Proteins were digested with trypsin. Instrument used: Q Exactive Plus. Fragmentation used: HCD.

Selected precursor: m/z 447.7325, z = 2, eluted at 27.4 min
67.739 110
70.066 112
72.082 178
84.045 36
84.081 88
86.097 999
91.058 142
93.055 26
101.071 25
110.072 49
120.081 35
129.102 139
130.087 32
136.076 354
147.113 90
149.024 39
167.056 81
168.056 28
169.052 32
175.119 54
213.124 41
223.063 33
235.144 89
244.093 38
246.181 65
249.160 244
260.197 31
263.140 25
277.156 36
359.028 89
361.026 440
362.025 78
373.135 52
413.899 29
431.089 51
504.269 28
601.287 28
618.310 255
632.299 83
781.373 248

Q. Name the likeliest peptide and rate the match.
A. IYNEEVK - near certain, 98%

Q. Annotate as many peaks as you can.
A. 147.113 -> y(1); 246.181 -> y(2); 504.269 -> y(4); 618.310 -> y(5); 781.373 -> y(6); 277.156 -> b(2); 129.102 -> y(1)-H2O; 130.087 -> y(1)-NH3; 601.287 -> y(5)-NH3; 249.160 -> a(2); 244.093 -> int NE; 373.135 -> int NEE; 72.082 -> immonium V; 84.045 -> immonium E-H2O; 84.081 -> immonium K-NH3; 86.097 -> immonium L/I; 136.076 -> immonium Y

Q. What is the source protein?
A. Tryptophan--tRNA ligase, cytoplasmic (WBGene00101410, A0A2A6CRJ5, Pristionchus pacificus), residues 752 to 758.

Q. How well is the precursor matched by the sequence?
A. The error is +1.1 ppm relative to the theoretical m/z of 447.7320.

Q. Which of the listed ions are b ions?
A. b2.

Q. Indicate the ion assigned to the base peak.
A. The ion at m/z 86.097 is immonium L/I, corresponding to the immonium ion of leucine or isoleucine.